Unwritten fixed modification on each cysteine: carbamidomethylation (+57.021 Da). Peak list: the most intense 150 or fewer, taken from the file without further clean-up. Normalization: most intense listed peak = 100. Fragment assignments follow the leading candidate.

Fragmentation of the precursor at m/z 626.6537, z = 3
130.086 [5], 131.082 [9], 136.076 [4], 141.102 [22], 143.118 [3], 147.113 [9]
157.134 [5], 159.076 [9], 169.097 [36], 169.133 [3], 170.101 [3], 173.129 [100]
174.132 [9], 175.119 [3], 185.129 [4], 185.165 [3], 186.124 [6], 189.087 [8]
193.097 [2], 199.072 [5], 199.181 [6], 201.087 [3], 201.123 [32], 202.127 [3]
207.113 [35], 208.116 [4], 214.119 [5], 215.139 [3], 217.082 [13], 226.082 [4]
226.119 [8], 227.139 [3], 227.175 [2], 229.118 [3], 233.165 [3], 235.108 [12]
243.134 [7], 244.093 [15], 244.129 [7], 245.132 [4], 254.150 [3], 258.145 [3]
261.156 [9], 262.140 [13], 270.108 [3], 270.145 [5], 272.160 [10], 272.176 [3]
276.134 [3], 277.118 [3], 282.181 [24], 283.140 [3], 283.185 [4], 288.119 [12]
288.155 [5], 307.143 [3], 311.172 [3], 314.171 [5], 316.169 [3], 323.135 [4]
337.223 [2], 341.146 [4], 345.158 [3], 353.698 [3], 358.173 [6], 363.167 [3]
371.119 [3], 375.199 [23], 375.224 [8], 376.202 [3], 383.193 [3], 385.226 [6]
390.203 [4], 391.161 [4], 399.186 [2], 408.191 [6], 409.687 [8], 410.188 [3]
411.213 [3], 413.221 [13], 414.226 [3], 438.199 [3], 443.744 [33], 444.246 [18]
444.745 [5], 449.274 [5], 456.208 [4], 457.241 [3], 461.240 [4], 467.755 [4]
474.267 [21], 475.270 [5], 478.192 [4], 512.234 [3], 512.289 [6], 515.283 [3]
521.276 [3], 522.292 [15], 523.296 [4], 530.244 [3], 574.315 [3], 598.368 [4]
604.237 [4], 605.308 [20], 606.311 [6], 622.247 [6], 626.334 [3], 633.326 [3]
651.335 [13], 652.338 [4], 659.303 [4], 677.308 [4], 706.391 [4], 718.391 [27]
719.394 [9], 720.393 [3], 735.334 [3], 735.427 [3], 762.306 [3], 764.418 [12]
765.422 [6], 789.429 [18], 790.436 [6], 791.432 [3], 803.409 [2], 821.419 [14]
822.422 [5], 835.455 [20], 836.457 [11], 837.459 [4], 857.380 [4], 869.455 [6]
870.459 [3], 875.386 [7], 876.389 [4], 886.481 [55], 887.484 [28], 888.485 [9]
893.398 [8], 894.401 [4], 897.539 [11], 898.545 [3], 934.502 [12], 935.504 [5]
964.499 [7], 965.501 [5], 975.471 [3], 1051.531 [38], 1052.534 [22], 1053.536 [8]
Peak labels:
y1	147.113
y2	261.156
y2^2	131.082
y3	375.199
y4	474.267
y5	605.308
y6	718.391
y7	789.429
y8	886.481
y8^2	443.744
b2	235.108
b3	363.167
b4	478.192
b6	622.247
b7	735.334
b9	893.398
y1-17	130.086
y2-17	244.129
y3-17	358.173
y4-17	457.241
y8-17	869.455
b3-18	345.158
b6-18	604.237
b9-18	875.386
a2	207.113
int GVP	254.150
int SGL	258.145
int GLT	272.160
int PAL	282.181
int ALM	316.169
int FQD	391.161
int PALM	413.221
int PALMV	512.289
int PALMVN	626.334
a2 iso1	208.116
int PAL iso1	283.185
y3 iso1	376.202
int PALM iso1	414.226
y8^2 iso1	444.246
y8^2 iso2	444.745
y4 iso1	475.270
y5 iso1	606.311
y6 iso1	719.394
y6 iso2	720.393
y7 iso1	790.436
y8-17 iso1	870.459
b9-18 iso1	876.389
y8 iso1	887.484
y8 iso2	888.485
b9 iso1	894.401
Peptide call: SFQDSGLTGVPALMVNNK, probability 99%
Elemental formula: C81H132N22O27S; Explained intensity: 41%; Bonds covered: 14 of 17; Protein match: Thiol:disulfide interchange protein (dsbA, B6ENZ4); Residues: 166-183; Protein's organism: Aliivibrio salmonicida; Precursor neutral mass: 1876.939 Da; Stretches of unproven order: S1-F2, S5-G6, T8-G9

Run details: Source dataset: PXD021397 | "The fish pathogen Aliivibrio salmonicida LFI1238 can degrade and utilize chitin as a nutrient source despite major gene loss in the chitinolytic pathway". The sample analysed here came from Aliivibrio salmonicida LFI1238. Conditions of this sample: strain: LFI1238; medium: minimal medium with 1% beta-chitin as sole carbon source; time: mid-exponential phase. Proteins were cut into peptides with trypsin. Tandem mass spectra were obtained on Q Exactive by means of HCD fragmentation.